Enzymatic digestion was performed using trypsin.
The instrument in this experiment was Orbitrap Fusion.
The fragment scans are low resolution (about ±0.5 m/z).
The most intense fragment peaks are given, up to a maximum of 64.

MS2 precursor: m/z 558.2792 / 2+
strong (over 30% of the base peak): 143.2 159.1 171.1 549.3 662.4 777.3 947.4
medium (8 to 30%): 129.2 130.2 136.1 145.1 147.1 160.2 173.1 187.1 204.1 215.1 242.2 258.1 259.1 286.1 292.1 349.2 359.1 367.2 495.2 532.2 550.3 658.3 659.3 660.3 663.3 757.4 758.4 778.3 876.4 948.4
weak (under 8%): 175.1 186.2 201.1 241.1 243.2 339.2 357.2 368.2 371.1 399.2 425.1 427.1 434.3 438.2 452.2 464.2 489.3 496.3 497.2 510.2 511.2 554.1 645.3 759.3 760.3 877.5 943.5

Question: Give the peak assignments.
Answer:
147.1,y1
204.1,y2
367.2,y3
438.2,y4
495.2,y5
658.3,y6
757.4,y7
943.5,y8
173.1,b2
359.1,b3
129.2,y1-H2O
186.2,y2-H2O
187.1,y2-NH3
349.2,y3-H2O
145.1,a2
549.3,precursor-H2O²⁺
136.1,imm. Y
159.1,imm. W
368.2,y3 isotope

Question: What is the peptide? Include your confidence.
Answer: TAWVYGAYGK [99%]

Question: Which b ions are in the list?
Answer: b2 and b3.

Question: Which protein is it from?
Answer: dTDP-4-dehydrorhamnose reductase (Tery_1344, Q116B5), residues 147 to 156.